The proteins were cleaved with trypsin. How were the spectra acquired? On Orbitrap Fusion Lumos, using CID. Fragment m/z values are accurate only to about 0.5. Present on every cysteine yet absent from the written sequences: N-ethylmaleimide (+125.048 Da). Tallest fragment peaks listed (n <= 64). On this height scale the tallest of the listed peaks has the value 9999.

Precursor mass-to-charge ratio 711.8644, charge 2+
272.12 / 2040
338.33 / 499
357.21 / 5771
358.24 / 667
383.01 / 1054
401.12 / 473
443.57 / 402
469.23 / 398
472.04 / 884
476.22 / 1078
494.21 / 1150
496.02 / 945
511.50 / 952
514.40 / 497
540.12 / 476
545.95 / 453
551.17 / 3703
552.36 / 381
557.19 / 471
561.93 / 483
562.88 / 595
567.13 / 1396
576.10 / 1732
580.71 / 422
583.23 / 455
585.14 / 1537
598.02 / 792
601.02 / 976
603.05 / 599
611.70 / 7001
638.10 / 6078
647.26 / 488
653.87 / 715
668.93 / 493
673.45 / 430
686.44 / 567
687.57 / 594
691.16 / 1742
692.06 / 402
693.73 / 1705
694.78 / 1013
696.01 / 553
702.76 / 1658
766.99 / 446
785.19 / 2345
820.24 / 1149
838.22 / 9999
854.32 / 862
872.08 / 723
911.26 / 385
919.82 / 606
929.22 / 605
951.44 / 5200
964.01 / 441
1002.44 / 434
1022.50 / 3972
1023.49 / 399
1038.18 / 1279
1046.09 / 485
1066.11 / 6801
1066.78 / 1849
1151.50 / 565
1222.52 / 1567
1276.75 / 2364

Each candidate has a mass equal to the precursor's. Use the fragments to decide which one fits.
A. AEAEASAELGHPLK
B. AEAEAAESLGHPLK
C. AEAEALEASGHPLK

C - AEAEALEASGHPLK.

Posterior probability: 0.99
Explained peaks: y8 at 838.22 | y12 2+ at 611.70 | b11 at 1066.11 | y6 at 638.10 | y3 at 357.21 | y9 at 951.44 | y10 at 1022.50 | y5 at 551.17 | b13 at 1276.75 | b8 at 785.19 | b3 at 272.12 | y7-H2O at 691.16 | y11 2+ at 576.10 | precursor-H2O 2+ at 702.76 | y12 at 1222.52 | b6 at 585.14 | b6-H2O at 567.13 | y4 at 494.21 | y8-H2O at 820.24 | y4-H2O or y9 2+ at 476.22 | b4-H2O at 383.01 | b5 at 472.04 | b9-H2O at 854.32 | y3 13C at 358.24 | b10 at 929.22 | y11 at 1151.50 | b4 at 401.12 | a6 at 557.19 | y7-H2O 13C at 692.06 | y10 13C at 1023.49 | b10-H2O at 911.26 | y5 13C at 552.36